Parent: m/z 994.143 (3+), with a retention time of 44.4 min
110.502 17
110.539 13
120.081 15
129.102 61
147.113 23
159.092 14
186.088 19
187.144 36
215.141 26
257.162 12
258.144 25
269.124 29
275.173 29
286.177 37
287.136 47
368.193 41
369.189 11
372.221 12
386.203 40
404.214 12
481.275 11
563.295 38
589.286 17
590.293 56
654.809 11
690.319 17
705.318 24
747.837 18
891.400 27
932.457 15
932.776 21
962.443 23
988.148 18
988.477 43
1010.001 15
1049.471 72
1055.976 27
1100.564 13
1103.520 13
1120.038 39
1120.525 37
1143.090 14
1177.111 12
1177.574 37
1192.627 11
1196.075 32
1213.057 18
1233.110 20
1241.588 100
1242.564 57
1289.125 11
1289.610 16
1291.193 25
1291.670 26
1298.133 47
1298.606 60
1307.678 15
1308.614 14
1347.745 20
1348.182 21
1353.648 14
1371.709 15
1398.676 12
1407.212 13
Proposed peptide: ANTVLGWKAESTLDDAMKSAWDWEQK [very high]
Elemental formula: C132H198N34O43S | Share of listed intensity explained: 68% | Backbone bonds with an ion: 20 of 25 | Species: Cellulophaga lytica | Neutral mass: 2979.407 Da | Stretches of unproven order: A1-N2, A9-L13
Assignments:
* 129.10 = y1-H2O
* 147.11 = y1
* 159.09 = immonium W
* 186.09 = b2
* 187.14 = int TL-CO
* 215.14 = int TL
* 257.16 = y2-H2O
* 258.14 = y2-NH3
* 269.12 = b3-H2O
* 275.17 = y2
* 287.14 = b3
* 368.19 = b4-H2O
* 386.20 = b4
* 404.21 = y3
* 481.28 = b5-H2O
* 589.29 = y9^2+
* 590.29 = y4
* 654.81 = y10^2+
* 690.32 = y11^2+
* 705.32 = y5
* 747.84 = y12^2+
* 891.40 = y6
* 932.46 = y24^3+
* 962.44 = y7
* 988.15 = parent-H2O^3+
* 988.48 = parent-NH3^3+
* 1010.00 = b19^2+
* 1049.47 = y8
* 1055.98 = y18^2+
* 1120.04 = y19^2+
* 1177.57 = y9
* 1196.08 = b22^2+
* 1213.06 = y20^2+
* 1241.59 = y21^2+
* 1289.13 = b23^2+
* 1289.61 = y22-NH3^2+
* 1298.13 = y22^2+
* 1308.61 = y10
* 1353.65 = b24^2+
* 1371.71 = b13

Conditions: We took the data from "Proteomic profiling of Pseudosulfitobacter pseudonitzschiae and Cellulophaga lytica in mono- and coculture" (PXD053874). The study covers Cellulophaga lytica and Pseudosulfitobacter pseudonitzschiae. Conditions of this sample: material: cells from agar colonies; medium: RMAR agar (1.2% agar). The peptides result from digestion with trypsin. Instrument: Orbitrap Exploris 480, HCD.